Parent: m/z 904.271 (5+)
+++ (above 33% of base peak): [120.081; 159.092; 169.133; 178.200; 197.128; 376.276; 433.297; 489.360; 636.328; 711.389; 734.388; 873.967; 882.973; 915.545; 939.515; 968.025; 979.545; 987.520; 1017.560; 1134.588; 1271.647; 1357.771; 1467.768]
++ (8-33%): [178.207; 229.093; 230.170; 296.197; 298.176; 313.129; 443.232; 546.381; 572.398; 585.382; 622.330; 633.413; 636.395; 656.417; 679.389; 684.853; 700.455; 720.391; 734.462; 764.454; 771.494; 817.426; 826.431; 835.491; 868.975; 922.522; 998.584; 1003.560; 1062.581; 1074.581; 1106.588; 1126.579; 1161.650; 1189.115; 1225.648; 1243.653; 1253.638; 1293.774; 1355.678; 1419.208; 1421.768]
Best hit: (tmt)-ELLASEDFHPVPSIIGVNNDEFGWSIPVVM(ox)GSAQM(ox)IK(tmt)
Estimated confidence: confident
Mods: a TMT 6/10/11-plex tag on the N-terminus, oxidation on M30, oxidation on M35 and a TMT 6/10/11-plex tag on K37
Backbone bonds with an ion: 26 of 36
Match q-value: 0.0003
Protein's organism: Mus musculus
Measured neutral mass: 4516.319 Da
Residues whose order the peaks leave open: E1-L3, S5-D7, P12-S13, N19-D20, F22-G23, W24-I26, P27-V28
Peak assignments: y1+ at 376.276, y2+ at 489.360, y3+ at 636.395, y4+ at 764.454, y5+ at 835.491, y6+ at 922.522, y7+ at 979.545, y8+ at 1126.579, y9+ at 1225.648, y11+ at 1421.768, y11++ at 711.389, b3+ at 585.382, b4+ at 656.417, b7+ at 987.520, b8+ at 1134.588, b9+ at 1271.647, b9++ at 636.328, b10++ at 684.853, b11+ at 1467.768, b11++ at 734.388, b13++ at 826.431, b14++ at 882.973, b15++ at 939.515, b16++ at 968.025, b17++ at 1017.560, b18++ at 1074.581, b20++ at 1189.115, b21++ at 1253.638, b23++ at 1355.678, y3-CH4SO+ at 572.398, y4-CH4SO+ at 700.455, y5-CH4SO+ at 771.494, y7-CH4SO+ at 915.545, y8-CH4SO+ at 1062.581, y9-CH4SO+ at 1161.650, y11-CH4SO+ at 1357.771, y11-CH4SO++ at 679.389, b13-H2O++ at 817.426, b14-H2O++ at 873.967, a8+ at 1106.588, a9+ at 1243.653, int(PV-CO) at 169.133, int(PV) at 197.128, int(NN) at 229.093, int(PVV) at 296.197, int(PSI) at 298.176, int(PVVM(ox)) at 443.232, imm. F at 120.081, imm. W at 159.092, intact tag at 230.170

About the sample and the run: The specimen is from Mus musculus. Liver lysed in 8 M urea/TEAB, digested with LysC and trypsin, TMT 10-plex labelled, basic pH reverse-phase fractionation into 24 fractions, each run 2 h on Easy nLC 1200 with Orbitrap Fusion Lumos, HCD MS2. Recorded for this sample: run type: fraction series; material: liver; genotype: Hlcs floxed; time: 24 h fasted; tmt mix: eGFP-injected control and iCre-injected Hlcs liver knockout; fraction: 9. Digestion: trypsin. Instrument: Orbitrap Fusion Lumos, HCD.